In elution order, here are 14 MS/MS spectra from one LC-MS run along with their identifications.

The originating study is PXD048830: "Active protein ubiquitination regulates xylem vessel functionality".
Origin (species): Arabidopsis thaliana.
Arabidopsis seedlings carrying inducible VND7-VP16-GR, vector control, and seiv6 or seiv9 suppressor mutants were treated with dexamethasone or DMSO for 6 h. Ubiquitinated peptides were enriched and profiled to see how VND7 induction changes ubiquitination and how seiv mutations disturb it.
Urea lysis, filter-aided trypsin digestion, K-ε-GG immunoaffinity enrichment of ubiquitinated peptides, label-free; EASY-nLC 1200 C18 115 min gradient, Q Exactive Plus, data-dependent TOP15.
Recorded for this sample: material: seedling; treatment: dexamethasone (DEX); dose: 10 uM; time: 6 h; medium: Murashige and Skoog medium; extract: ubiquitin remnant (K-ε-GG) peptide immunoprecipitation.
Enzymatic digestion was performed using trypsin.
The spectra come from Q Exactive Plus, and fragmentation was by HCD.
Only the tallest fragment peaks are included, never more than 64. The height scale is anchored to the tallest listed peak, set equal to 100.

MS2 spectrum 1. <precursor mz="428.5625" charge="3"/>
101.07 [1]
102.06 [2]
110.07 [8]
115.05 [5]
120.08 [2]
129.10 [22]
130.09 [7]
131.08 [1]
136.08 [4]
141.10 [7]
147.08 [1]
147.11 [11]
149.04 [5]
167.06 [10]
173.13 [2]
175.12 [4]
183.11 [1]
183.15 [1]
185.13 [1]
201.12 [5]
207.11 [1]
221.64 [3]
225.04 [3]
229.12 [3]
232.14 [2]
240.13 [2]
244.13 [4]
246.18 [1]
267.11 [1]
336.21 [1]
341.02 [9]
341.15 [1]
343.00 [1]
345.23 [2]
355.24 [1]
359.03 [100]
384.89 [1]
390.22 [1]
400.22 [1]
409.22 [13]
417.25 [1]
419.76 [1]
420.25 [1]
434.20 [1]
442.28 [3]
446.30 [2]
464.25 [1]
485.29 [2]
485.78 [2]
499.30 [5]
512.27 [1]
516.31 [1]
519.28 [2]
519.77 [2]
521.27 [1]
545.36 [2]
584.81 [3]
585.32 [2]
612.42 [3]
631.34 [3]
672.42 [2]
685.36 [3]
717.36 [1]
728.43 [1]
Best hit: VEQK[GG]GEGPGLR
Chance of being right: 0.90
Calculated monoisotopic mass: 1282.6630 Da | Mass error: +2.1 ppm
What each peak is: 175.12 -> y1 +R | 345.23 -> y3 +GL | 442.28 -> y4 +P | 221.64 -> y4++ | 499.30 -> y5 +G | 685.36 -> y7 +GE | 464.25 -> y8++ +K[GG] | 229.12 -> b2 +VE | 519.28 -> y9-H2O++ | 519.77 -> y9-NH3++ | 201.12 -> a2 | 101.07 -> Q immonium | 102.06 -> E immonium

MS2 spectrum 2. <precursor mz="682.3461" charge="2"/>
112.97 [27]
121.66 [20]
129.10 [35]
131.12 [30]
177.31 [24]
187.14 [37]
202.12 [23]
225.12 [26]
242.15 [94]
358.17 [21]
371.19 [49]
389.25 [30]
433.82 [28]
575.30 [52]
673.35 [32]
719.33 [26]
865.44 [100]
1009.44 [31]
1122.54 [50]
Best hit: LQEQPTYDK[GG]K
Chance of being right: 0.90
Calculated monoisotopic mass: 1362.6779 Da | Mass error: -0.2 ppm
What each peak is: 389.25 -> y2 +K[GG]K | 865.44 -> y6 | 1122.54 -> y8 +EQ | 242.15 -> b2 +LQ | 371.19 -> b3 +E | 129.10 -> y1-H2O | 225.12 -> b2-NH3 | 719.33 -> internal-PTYDK[GG]

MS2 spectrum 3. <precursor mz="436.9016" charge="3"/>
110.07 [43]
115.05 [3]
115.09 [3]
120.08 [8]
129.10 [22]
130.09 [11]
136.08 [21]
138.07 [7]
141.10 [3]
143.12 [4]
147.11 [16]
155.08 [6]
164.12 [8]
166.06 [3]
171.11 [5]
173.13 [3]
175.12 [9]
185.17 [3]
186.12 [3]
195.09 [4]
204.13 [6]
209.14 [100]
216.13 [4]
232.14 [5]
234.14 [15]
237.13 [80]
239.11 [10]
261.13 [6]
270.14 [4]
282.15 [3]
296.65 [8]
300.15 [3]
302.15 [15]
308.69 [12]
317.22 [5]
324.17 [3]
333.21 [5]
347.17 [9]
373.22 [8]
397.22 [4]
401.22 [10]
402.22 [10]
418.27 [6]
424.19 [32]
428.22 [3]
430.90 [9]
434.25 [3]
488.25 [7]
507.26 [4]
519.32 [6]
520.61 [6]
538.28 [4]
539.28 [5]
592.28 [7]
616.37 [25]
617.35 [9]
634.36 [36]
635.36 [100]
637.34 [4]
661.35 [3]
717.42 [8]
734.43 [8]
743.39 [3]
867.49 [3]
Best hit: THGQPATPTTLGK
Chance of being right: 0.99
Calculated monoisotopic mass: 1307.6834 Da | Mass error: -0.3 ppm
What each peak is: 147.11 -> y1 +K | 204.13 -> y2 +G | 317.22 -> y3 +L | 418.27 -> y4 +T | 519.32 -> y5 +T | 616.37 -> y6 +P | 308.69 -> y6++ | 717.42 -> y7 +T | 239.11 -> b2 +TH | 424.19 -> b4 +GQ | 261.13 -> b5++ +P | 592.28 -> b6 +A | 296.65 -> b6++ | 347.17 -> b7++ +T | 129.10 -> y1-H2O | 130.09 -> y1-NH3 | 186.12 -> y2-H2O | 867.49 -> y9-H2O | 434.25 -> y9-H2O++ | 430.90 -> precursor-H2O+++ | 270.14 -> internal-PAT | 282.15 -> internal-TPT-H2O | 300.15 -> internal-TPT | 110.07 -> H immonium

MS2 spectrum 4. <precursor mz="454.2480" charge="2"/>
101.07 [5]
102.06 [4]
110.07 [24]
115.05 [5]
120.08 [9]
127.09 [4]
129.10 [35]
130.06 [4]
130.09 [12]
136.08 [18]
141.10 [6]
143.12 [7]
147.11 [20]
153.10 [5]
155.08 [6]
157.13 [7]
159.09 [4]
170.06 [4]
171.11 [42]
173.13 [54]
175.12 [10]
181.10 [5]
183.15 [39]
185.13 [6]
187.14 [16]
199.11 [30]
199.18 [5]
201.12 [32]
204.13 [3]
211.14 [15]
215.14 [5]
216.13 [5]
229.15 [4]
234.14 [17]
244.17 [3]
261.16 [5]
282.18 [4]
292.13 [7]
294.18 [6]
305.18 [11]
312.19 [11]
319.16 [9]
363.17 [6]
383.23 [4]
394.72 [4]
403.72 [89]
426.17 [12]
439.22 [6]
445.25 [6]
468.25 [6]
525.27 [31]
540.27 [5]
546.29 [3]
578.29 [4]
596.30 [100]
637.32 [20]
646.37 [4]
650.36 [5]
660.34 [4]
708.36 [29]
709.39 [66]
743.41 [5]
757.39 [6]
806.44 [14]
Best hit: TPIAGYASK
Chance of being right: 0.99
Calculated monoisotopic mass: 906.4811 Da | Mass error: +0.4 ppm
What each peak is: 147.11 -> y1 +K | 234.14 -> y2 +S | 305.18 -> y3 +A | 468.25 -> y4 +Y | 525.27 -> y5 +G | 596.30 -> y6 +A | 709.39 -> y7 +I | 806.44 -> y8 +P | 403.72 -> y8++ | 199.11 -> b2 +TP | 312.19 -> b3 +I | 383.23 -> b4 +A | 129.10 -> y1-H2O | 130.09 -> y1-NH3 | 216.13 -> y2-H2O | 578.29 -> y6-H2O | 394.72 -> y8-H2O++ | 181.10 -> b2-H2O | 294.18 -> b3-H2O | 171.11 -> a2 | 445.25 -> precursor-H2O++ | 157.13 -> internal-IA-CO | 183.15 -> internal-PI-CO | 185.13 -> internal-IA | 211.14 -> internal-PI | 282.18 -> internal-PIA | 292.13 -> internal-AGY | 363.17 -> internal-AGYA | 136.08 -> Y immonium

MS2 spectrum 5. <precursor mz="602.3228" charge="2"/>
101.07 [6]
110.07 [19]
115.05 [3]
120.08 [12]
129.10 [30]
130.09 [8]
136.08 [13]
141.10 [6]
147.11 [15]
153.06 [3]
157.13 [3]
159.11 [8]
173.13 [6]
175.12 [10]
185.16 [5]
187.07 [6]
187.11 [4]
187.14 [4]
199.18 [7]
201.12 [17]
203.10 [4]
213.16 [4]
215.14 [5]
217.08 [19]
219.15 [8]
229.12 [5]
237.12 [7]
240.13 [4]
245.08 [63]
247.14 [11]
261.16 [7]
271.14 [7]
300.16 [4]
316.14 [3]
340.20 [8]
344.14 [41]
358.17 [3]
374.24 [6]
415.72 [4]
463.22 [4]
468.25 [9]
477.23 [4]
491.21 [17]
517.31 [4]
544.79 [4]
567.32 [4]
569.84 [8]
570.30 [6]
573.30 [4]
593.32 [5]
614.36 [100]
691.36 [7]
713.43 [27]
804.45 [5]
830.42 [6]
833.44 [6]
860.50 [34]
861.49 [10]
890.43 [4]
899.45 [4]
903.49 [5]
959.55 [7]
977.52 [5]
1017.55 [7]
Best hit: DEVFVPK[GG]QK
Chance of being right: 0.98
Calculated monoisotopic mass: 1202.6295 Da | Mass error: +1.3 ppm
What each peak is: 147.11 -> y1 +K | 517.31 -> y3 +K[GG]Q | 614.36 -> y4 +P | 713.43 -> y5 +V | 860.50 -> y6 +F | 245.08 -> b2 +DE | 344.14 -> b3 +V | 491.21 -> b4 +F | 129.10 -> y1-H2O | 130.09 -> y1-NH3 | 217.08 -> a2 | 463.22 -> a4 | 593.32 -> precursor-H2O++ | 201.12 -> internal-EV-CO | 219.15 -> internal-VF-CO | 229.12 -> internal-EV | 247.14 -> internal-VF | 340.20 -> internal-PK[GG] | 468.25 -> internal-PK[GG]Q | 101.07 -> Q immonium | 120.08 -> F immonium

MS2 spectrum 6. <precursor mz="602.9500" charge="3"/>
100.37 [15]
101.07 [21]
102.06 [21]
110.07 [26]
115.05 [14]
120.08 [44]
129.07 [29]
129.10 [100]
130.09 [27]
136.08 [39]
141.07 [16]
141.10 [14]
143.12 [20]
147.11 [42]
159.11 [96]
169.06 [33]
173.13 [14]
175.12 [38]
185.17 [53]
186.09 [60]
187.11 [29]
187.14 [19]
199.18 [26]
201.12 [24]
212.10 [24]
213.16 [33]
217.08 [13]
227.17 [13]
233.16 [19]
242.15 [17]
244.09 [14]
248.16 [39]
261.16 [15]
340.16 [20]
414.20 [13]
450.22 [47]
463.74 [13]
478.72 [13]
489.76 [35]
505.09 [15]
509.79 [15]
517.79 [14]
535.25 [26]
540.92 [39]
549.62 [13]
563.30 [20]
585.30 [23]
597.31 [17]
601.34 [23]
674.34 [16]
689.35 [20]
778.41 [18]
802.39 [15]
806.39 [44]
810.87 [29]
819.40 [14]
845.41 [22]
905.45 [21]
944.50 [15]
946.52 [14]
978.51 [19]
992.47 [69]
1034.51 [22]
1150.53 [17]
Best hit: GQEDTK[GG]EVDQISDTK
Chance of being right: 0.99
Calculated monoisotopic mass: 1805.8279 Da | Mass error: +0.1 ppm
What each peak is: 147.11 -> y1 +K | 248.16 -> y2 +T | 450.22 -> y4 +SD | 563.30 -> y5 +I | 806.39 -> y7 +DQ | 1034.51 -> y9 +EV | 689.35 -> y11++ +TK[GG] | 186.09 -> b2 +GQ | 129.10 -> y1-H2O | 130.09 -> y1-NH3 | 674.34 -> y6-NH3 | 169.06 -> b2-NH3 | 101.07 -> Q immonium | 102.06 -> E immonium

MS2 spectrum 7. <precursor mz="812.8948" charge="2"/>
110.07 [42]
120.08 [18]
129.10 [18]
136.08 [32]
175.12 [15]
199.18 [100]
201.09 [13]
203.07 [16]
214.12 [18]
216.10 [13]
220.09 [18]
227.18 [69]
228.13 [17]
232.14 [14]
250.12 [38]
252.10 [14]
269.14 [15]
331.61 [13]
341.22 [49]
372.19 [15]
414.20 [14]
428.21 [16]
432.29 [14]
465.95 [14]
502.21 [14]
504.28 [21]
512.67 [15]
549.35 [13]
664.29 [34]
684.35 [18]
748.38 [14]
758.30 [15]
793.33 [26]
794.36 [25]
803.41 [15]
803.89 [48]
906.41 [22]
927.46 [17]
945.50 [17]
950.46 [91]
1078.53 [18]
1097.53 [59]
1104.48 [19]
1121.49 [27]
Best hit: LLNYNTLEK[GG]SDNS
Chance of being right: 0.99
Calculated monoisotopic mass: 1623.7740 Da | Mass error: +0.6 ppm
What each peak is: 220.09 -> y2 +NS | 664.29 -> y5 +K[GG]SD | 793.33 -> y6 +E | 906.41 -> y7 +L | 1121.49 -> y9 +NT | 227.18 -> b2 +LL | 341.22 -> b3 +N | 504.28 -> b4 +Y | 203.07 -> y2-NH3 | 1104.48 -> y9-NH3 | 199.18 -> a2 | 803.89 -> precursor-H2O++ | 216.10 -> internal-NT | 228.13 -> internal-LN | 136.08 -> Y immonium

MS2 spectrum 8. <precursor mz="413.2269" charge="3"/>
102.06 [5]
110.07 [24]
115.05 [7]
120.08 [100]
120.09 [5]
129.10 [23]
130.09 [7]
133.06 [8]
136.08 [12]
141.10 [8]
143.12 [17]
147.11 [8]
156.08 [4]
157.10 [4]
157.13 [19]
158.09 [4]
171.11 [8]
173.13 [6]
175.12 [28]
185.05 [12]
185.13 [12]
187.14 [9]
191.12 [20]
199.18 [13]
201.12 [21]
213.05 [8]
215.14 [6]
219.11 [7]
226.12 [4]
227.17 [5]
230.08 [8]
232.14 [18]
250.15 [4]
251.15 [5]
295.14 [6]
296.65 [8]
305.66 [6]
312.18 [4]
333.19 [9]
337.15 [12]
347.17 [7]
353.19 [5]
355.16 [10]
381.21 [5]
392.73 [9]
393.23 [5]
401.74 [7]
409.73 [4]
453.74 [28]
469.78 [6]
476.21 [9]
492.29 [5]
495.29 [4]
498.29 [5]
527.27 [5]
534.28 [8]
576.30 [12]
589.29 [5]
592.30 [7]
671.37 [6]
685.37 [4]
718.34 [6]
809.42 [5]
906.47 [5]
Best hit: LAFPSFK[GG]ASR
Chance of being right: 0.98
Calculated monoisotopic mass: 1236.6615 Da | Mass error: -2.1 ppm
What each peak is: 175.12 -> y1 +R | 333.19 -> y3 +AS | 809.42 -> y6 +SFK[GG] | 906.47 -> y7 +P | 453.74 -> y7++ | 527.27 -> y8++ +F | 185.13 -> b2 +LA | 158.09 -> y1-NH3 | 353.19 -> y5-NH3++ | 157.13 -> a2 | 120.08 -> F immonium

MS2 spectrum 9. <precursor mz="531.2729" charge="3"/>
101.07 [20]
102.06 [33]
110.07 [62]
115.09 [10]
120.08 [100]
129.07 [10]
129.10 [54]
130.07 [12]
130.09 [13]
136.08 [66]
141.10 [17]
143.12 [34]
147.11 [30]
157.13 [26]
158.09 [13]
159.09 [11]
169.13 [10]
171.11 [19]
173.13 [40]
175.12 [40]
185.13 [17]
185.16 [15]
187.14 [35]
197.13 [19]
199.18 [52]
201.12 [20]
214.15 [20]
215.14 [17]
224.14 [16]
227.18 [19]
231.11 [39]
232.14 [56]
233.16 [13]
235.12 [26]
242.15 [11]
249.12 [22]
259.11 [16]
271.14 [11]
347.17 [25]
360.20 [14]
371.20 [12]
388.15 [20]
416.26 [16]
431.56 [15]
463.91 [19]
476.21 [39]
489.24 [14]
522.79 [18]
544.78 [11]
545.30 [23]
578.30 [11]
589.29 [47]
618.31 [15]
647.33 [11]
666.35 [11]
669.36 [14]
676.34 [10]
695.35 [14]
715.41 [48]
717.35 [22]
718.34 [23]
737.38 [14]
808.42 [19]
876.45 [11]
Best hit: EFEAASK[GG]GLEQLR
Chance of being right: 0.90
Calculated monoisotopic mass: 1590.8002 Da | Mass error: -2.1 ppm
What each peak is: 175.12 -> y1 +R | 416.26 -> y3 +QL | 545.30 -> y4 +E | 715.41 -> y6 +GL | 522.79 -> y8++ +SK[GG] | 158.09 -> y1-NH3 | 259.11 -> b2-H2O | 388.15 -> b3-H2O | 102.06 -> a1 | 249.12 -> a2 | 101.07 -> Q immonium | 120.08 -> F immonium

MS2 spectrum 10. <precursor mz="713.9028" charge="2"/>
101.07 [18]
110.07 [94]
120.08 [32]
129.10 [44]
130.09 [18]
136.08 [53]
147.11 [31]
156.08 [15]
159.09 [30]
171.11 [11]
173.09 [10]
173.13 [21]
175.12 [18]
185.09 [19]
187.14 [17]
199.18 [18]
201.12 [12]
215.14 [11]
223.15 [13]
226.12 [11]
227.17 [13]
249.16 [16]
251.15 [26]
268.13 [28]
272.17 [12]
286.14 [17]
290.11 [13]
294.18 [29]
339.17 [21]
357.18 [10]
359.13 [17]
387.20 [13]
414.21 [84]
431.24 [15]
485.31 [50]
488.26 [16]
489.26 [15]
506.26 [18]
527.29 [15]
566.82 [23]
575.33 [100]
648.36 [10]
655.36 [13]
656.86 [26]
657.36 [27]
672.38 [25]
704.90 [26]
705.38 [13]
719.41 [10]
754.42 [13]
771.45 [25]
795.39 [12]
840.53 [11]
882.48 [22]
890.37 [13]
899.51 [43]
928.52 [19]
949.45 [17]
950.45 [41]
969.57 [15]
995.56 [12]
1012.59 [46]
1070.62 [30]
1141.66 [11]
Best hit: [Acetyl]-AATATEK[GG]LPQLK
Chance of being right: 0.90
Calculated monoisotopic mass: 1425.7827 Da | Mass error: +5.8 ppm
What each peak is: 147.11 -> y1 +K | 485.31 -> y4 +PQL | 840.53 -> y6 +K[GG]L | 969.57 -> y7 +E | 1070.62 -> y8 +T | 1141.66 -> y9 +A | 185.09 -> b2 +[Acetyl]-AA | 286.14 -> b3 +T | 357.18 -> b4 +A | 129.10 -> y1-H2O | 130.09 -> y1-NH3 | 648.36 -> y11-H2O++ | 268.13 -> b3-H2O | 339.17 -> b4-H2O | 704.90 -> precursor-H2O++ | 705.38 -> precursor-NH3++ | 101.07 -> Q immonium
Further peaks fit a co-eluting peptide: LYHLQVALGHFK (2+), giving 294.18 -> y2 | 414.21 -> b3 | 431.24 -> y3 | 488.26 -> y4 | 527.29 -> b4 | 655.36 -> b5 | 672.38 -> y6 | 754.42 -> b6 | 771.45 -> y7 | 899.51 -> y8 | 995.56 -> b9 | 1012.59 -> y9

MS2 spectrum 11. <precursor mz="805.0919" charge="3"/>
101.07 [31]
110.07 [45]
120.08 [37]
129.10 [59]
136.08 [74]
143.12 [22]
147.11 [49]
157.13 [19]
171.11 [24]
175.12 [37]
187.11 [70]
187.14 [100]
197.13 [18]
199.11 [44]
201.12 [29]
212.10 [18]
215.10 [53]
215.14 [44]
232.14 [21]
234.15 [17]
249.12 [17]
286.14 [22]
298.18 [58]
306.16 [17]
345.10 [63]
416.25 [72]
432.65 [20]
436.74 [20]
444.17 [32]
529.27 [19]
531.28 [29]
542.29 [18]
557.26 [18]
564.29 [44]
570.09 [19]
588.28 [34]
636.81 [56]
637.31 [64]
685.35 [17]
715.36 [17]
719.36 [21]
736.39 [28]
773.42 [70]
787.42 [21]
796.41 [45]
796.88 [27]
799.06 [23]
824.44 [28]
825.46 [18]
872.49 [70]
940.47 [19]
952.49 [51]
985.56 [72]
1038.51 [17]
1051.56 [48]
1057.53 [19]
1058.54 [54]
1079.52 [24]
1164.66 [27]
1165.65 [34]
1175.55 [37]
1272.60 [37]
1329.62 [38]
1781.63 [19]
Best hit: TPVPVTNSPYASDVLVK[GG]DPTAK
Chance of being right: 0.90
Calculated monoisotopic mass: 2412.2537 Da | Mass error: +0.1 ppm
What each peak is: 147.11 -> y1 +K | 416.25 -> y4 +PTA | 531.28 -> y5 +D | 773.42 -> y6 +K[GG] | 872.49 -> y7 +V | 436.74 -> y7++ | 985.56 -> y8 +L | 1058.54 -> y19++ | 199.11 -> b2 +TP | 298.18 -> b3 +V | 796.41 -> b8 | 1329.62 -> b13 | 129.10 -> y1-H2O | 201.12 -> y2-NH3 | 1038.51 -> b10-H2O | 171.11 -> a2 | 136.08 -> Y immonium

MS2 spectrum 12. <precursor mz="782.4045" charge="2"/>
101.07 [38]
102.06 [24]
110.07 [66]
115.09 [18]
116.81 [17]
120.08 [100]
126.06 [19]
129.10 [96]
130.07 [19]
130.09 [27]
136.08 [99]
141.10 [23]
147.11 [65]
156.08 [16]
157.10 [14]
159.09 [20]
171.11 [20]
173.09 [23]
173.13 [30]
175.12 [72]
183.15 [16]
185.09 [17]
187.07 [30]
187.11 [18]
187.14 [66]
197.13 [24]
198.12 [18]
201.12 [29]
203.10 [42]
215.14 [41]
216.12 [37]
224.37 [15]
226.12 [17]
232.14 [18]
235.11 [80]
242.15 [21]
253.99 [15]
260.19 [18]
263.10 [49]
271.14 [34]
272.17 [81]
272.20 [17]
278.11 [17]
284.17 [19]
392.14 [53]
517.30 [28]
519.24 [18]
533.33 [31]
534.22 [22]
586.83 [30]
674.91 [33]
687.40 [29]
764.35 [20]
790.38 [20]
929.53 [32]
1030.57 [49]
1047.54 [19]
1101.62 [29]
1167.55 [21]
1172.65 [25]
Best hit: DFEAATK[GG]GLEQLK
Chance of being right: 0.99
Calculated monoisotopic mass: 1562.7940 Da | Mass error: +0.3 ppm
What each peak is: 147.11 -> y1 +K | 260.19 -> y2 +L | 517.30 -> y4 +EQ | 687.40 -> y6 +GL | 929.53 -> y7 +K[GG] | 1030.57 -> y8 +T | 1101.62 -> y9 +A | 1172.65 -> y10 +A | 586.83 -> y10++ | 263.10 -> b2 +DF | 392.14 -> b3 +E | 534.22 -> b5 +AA | 129.10 -> y1-H2O | 130.09 -> y1-NH3 | 235.11 -> a2 | 101.07 -> Q immonium | 102.06 -> E immonium | 120.08 -> F immonium

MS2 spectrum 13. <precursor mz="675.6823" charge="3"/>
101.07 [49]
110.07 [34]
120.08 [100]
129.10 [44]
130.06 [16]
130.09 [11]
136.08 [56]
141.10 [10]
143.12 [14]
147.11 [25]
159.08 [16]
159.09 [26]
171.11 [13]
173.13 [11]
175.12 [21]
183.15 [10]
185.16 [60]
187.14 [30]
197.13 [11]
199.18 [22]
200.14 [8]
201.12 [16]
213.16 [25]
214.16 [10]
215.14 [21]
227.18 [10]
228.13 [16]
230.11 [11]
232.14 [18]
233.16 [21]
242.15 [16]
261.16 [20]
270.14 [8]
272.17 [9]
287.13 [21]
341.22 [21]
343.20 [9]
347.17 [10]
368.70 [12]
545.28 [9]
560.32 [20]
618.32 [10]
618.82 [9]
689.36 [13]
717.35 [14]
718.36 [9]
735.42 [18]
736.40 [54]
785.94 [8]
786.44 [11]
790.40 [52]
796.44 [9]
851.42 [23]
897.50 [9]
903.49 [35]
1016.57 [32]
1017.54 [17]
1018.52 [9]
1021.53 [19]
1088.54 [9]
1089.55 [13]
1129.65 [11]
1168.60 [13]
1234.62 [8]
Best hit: TGQIDLTQFGIDPSK[GG]YK
Chance of being right: 0.90
Calculated monoisotopic mass: 2024.0215 Da | Mass error: +1.8 ppm
What each peak is: 147.11 -> y1 +K | 736.40 -> y5 | 368.70 -> y5++ | 851.42 -> y6 +D | 1021.53 -> y8 +GI | 1168.60 -> y9 +F | 159.08 -> b2 +TG | 287.13 -> b3 +Q | 129.10 -> y1-H2O | 130.09 -> y1-NH3 | 343.20 -> internal-LTQ | 101.07 -> Q immonium | 120.08 -> F immonium | 136.08 -> Y immonium

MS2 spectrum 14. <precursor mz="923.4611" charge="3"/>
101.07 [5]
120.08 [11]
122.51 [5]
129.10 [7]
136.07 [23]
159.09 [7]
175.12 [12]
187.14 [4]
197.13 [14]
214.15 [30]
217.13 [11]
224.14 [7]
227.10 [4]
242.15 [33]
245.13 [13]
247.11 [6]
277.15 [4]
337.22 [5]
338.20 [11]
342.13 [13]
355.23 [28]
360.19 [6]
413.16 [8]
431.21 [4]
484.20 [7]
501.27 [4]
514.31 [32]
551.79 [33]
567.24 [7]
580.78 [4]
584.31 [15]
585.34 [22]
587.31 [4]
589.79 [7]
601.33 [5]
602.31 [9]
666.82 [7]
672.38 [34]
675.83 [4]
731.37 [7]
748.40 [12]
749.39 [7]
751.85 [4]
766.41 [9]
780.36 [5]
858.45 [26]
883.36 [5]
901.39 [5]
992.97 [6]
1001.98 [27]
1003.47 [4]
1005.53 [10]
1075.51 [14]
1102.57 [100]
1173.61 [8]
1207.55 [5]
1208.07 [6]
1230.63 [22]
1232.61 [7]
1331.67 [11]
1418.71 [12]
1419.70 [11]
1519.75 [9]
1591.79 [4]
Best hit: QLIYTFPEDAATSTGAPFWSAPK[GG]R
Chance of being right: 0.99
Calculated monoisotopic mass: 2767.3606 Da | Mass error: +0.3 ppm
What each peak is: 175.12 -> y1 +R | 514.31 -> y3 +PK[GG] | 585.34 -> y4 +A | 672.38 -> y5 +S | 858.45 -> y6 +W | 1005.53 -> y7 +F | 1102.57 -> y8 +P | 551.79 -> y8++ | 1173.61 -> y9 +A | 587.31 -> y9++ | 1230.63 -> y10 +G | 1331.67 -> y11 +T | 1418.71 -> y12 +S | 1519.75 -> y13 +T | 1001.98 -> y18++ | 1075.51 -> y19++ +F | 242.15 -> b2 +QL | 355.23 -> b3 +I | 766.41 -> b6 +YTF | 992.97 -> y18-H2O++ | 224.14 -> b2-H2O | 337.22 -> b3-H2O | 338.20 -> b3-NH3 | 501.27 -> b4-NH3 | 601.33 -> b5-H2O | 602.31 -> b5-NH3 | 748.40 -> b6-H2O | 749.39 -> b6-NH3 | 101.07 -> a1 | 214.15 -> a2 | 217.13 -> internal-FP-CO | 227.10 -> internal-PE | 245.13 -> internal-FP | 277.15 -> internal-IY | 342.13 -> internal-PED | 413.16 -> internal-PEDA | 431.21 -> internal-PFW | 484.20 -> internal-PEDAA | 120.08 -> F immonium | 136.07 -> Y immonium | 159.09 -> W immonium